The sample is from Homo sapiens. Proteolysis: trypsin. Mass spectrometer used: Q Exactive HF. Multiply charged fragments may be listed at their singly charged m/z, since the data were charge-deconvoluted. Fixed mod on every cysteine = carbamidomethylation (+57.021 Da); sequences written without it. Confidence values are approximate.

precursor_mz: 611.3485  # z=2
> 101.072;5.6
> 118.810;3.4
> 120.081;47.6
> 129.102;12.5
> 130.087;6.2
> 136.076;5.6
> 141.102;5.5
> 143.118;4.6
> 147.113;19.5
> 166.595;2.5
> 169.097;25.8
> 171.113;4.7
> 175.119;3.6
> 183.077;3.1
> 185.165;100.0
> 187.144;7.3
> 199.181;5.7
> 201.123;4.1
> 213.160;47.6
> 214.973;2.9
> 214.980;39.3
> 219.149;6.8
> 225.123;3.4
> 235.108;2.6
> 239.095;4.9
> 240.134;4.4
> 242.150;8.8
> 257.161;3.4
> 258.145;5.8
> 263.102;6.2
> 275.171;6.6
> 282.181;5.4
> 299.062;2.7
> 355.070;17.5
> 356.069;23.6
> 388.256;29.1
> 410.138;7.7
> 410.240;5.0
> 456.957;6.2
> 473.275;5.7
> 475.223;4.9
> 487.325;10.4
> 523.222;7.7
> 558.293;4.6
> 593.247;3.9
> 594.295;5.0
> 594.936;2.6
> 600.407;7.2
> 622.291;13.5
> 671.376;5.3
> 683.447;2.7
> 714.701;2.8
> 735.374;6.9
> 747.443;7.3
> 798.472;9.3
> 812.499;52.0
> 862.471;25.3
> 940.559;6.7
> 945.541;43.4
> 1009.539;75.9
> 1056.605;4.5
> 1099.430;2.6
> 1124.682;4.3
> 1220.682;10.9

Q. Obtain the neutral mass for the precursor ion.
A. 1220.682 Da, from (m/z − 1.00728) × 2.

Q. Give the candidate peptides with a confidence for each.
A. LVFDM[+15.9949]LVLQK 99%

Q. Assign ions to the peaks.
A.
| m/z | ion |
|---|---|
| 101.072 | Q immonium |
| 120.081 | F immonium |
| 129.102 | y1-H2O |
| 130.087 | y1-NH3 |
| 147.113 | y1 |
| 185.165 | a2 |
| 213.160 | b2 |
| 235.108 | internal FD-CO |
| 242.150 | internal LQ |
| 257.161 | y2-H2O |
| 258.145 | y2-NH3 |
| 263.102 | internal FD |
| 275.171 | y2 |
| 388.256 | y3 |
| 410.138 | internal FDM[+15.9949] |
| 475.223 | internal DM[+15.9949]LV |
| 487.325 | y4 |
| 523.222 | internal FDM[+15.9949]L |
| 558.293 | b5-CH4SO |
| 594.295 | a5 |
| 600.407 | y5 |
| 622.291 | b5 |
| 671.376 | b6-CH4SO |
| 683.447 | y6-CH4SO |
| 735.374 | b6 |
| 747.443 | y6 |
| 798.472 | y7-CH4SO |
| 862.471 | y7 |
| 945.541 | y8-CH4SO |
| 1009.539 | y8 |